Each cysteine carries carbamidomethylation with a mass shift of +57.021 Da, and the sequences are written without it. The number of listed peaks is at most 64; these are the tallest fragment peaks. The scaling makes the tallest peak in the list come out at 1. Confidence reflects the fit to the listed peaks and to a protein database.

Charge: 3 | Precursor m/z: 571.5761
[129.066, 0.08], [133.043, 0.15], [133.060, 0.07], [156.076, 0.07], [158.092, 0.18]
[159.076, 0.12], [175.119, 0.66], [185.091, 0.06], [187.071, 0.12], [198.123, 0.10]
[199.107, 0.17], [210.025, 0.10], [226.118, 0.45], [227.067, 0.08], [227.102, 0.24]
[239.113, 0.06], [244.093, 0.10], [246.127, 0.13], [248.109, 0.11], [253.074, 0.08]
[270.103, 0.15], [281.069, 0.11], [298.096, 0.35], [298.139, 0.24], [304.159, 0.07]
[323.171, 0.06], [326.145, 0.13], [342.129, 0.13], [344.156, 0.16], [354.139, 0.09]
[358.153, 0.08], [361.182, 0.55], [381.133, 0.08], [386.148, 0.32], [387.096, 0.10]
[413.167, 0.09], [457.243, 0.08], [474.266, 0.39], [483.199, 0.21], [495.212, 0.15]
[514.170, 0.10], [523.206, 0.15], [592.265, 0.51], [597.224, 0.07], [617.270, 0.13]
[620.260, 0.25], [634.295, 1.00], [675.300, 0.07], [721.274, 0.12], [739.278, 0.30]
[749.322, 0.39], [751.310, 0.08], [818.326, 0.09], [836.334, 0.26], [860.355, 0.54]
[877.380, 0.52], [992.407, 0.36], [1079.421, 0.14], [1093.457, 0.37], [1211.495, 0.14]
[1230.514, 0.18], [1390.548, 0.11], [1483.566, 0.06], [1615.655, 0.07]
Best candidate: PPQCHTDQDCLGER
Est. probability: 99%
Next best: -
Modifications: only the fixed ones
Formula: C67H105N23O26S2
Calculated monoisotopic mass: 1711.7043 Da
Explained intensity: 78%
Bond coverage: 12 of 13
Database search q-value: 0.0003
From protein: WAP four-disulfide core domain protein 12 (WFDC12, Q8WWY7)
Observed mass: 1711.706 Da
Termini: one end was not made by the enzyme
Residues the ladder does not order: P2-Q3
What each peak is: y1 175.12, y2 304.16, y3 361.18, y4 474.27, y5 634.30, y6 749.32, y7 877.38, y8 992.41, y9 1093.46, y10 1230.51, y11 1390.55, y13 1615.66, b3 323.17, b4 483.20, b5 620.26, b7 836.33, b9 1079.42, y1-17 158.09, y3-17 344.16, y4-17 457.24, y5-17 617.27, y7-17 860.36, b7-18 818.33, a5 592.27, GE-28 internal 159.08, GE internal 187.07, PQ-28 internal 198.12, PQ internal 226.12, HT internal 239.11, DQ internal 244.09, CH-28 internal 270.10, CH internal 298.10, HTD internal 354.14, PQC internal 386.15, CHTD internal 514.17, PQCH internal 523.21, PQCHTD internal 739.28, immonium C(cam) 133.04

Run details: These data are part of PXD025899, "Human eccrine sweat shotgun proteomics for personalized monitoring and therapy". The analysed material came from Homo sapiens. Sample details: material: eccrine sweat; clinical group: healthy. Digestion: trypsin. Which instrument? Q Exactive Plus. Charge deconvolution was applied to those fragments whose charge was readable.